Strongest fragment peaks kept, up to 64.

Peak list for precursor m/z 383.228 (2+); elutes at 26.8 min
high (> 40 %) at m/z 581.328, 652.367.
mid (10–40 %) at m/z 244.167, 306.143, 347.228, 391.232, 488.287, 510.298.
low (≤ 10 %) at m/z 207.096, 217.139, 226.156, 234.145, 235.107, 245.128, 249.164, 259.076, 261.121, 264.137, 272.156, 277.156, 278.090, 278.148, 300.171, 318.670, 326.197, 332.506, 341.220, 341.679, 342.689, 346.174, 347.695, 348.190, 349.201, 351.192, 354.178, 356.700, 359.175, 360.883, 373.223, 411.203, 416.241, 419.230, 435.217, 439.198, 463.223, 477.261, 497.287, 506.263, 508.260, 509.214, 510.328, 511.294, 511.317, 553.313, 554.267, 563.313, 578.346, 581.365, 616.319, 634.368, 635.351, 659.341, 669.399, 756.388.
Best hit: LAAYISK
Match probability: 98%
Not ruled out: none
PTMs: none | Formula: C36H60N8O10 | Intensity explained: 57% | Bond coverage: 5 of 6 | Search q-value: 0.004 | Protein: Small ribosomal subunit protein bS20 (rpsT, A0A076IXQ1) | Order taken from the database: S6-K7
Fragment ions: 652.367 y6, 581.328 y5, 347.228 y3, 391.232 a4, 306.143 int(AAY), 510.298 y4, 234.145 y2, 348.190 int(AYI), 235.107 int(AY), 563.313 y5-H2O, 419.230 b4, 277.156 int(YI)

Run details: Derived from Phocaeicola dorei CL02T00C15. The sample: strain: CL02T00C15; medium: SAB+ broth. The digestion used trypsin. The measurements were made on timsTOF Pro.